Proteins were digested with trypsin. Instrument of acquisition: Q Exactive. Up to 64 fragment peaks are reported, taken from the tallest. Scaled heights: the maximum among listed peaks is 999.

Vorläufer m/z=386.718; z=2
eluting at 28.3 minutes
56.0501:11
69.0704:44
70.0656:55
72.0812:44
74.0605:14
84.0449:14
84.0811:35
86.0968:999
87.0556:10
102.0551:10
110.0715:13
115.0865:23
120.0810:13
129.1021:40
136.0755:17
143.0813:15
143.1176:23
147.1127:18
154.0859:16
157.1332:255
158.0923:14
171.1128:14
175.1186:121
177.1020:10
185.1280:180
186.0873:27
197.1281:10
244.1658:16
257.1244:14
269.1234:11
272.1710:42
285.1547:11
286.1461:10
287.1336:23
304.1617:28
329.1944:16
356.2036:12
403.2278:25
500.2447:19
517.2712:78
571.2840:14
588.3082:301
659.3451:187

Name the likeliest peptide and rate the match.
IAANVER, 0.99

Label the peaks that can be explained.
- 72.0812: immonium V
- 84.0449: immonium E-H2O
- 86.0968: immonium L/I
- 87.0556: immonium N
- 102.0551: immonium E
- 115.0865: int. AA-CO
- 143.0813: int. AA
- 157.1332: a2+
- 158.0923: y1-NH3+
- 175.1186: y1+
- 185.1280: b2+
- 186.0873: int. AN
- 257.1244: int. AAN
- 285.1547: int. ANV
- 287.1336: y2-NH3+
- 304.1617: y2+
- 403.2278: y3+
- 500.2447: y4-NH3+
- 517.2712: y4+
- 571.2840: y5-NH3+
- 588.3082: y5+
- 659.3451: y6+

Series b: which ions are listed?
b2.

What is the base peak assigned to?
The signal at m/z 86.0968 corresponds to immonium L/I, namely the immonium ion of leucine or isoleucine.

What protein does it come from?
MoxR-like ATPase (RAM_32145, A0A9R0P2F0), residues 13 to 19.